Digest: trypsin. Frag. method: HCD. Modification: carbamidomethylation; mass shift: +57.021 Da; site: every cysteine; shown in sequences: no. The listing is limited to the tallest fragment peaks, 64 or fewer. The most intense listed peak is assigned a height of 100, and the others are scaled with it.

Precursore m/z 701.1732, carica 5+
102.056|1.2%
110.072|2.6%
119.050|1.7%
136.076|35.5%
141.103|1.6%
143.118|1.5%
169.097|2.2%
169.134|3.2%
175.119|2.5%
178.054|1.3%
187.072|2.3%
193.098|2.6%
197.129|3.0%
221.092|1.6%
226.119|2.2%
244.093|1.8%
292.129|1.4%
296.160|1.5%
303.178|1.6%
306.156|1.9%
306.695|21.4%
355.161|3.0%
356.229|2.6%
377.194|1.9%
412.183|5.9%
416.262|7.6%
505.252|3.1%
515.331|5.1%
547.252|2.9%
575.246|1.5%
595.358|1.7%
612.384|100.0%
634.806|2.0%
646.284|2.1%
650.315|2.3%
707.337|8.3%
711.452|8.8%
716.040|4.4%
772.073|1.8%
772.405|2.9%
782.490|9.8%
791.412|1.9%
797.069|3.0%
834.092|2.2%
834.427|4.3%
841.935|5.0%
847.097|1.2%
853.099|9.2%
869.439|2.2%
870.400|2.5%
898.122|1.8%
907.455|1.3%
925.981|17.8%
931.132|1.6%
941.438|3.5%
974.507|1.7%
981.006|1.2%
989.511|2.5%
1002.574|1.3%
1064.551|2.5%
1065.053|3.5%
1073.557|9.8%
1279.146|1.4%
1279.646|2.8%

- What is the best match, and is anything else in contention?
  1. APHAQPATVEHEVVRDLPPTPAGEGYAVPVIQR (99%)

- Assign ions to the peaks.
  y5 = 612.384 | imm(Y) = 136.076 | y5 2+ = 306.695 | b17 2+ = 925.981 | y7 = 782.490 | b20 2+ = 1073.557 | b25 3+ = 853.099 | y6 = 711.452 | y3 = 416.262 | PAGEG internal = 412.183 | y4 = 515.331 | b20 3+ = 716.040 | b24 3+ M+1 = 834.427 | b20-NH3 2+ = 1065.053 | VP-CO internal = 169.134 | b5 = 505.252 | VP internal = 197.129 | PAGE internal = 355.161 | b22 3+ M+1 = 772.405 | b25 2+ M+1 = 1279.646 | GY-CO internal = 193.098 | imm(H) = 110.072 | y6 2+ = 356.229 | y1 = 175.119 | b20-H2O 2+ = 1064.551 | GE internal = 187.072 | b24 3+ = 834.092 | b2 = 169.097 | QP internal = 226.119 | b16 2+ = 869.439 | b12 2+ = 634.806 | b3 = 306.156 | b4 = 377.194 | b22 3+ = 772.073 | GEG internal = 244.093 | b18 2+ = 974.507 | y5-NH3 = 595.358 | b27 3+ = 931.132 | y2 = 303.178 | a2 = 141.103 | GY internal = 221.092 | PAGEGY internal = 575.246 | PPT internal = 296.160 | GYA internal = 292.129 | b25 2+ = 1279.146 | b26 3+ = 907.455 | y9 = 1002.574 | imm(E) = 102.056

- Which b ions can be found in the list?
  b2, b3, b4, b5, b12, b16, b17, b18, b20, b22, b24, b25, b26 and b27.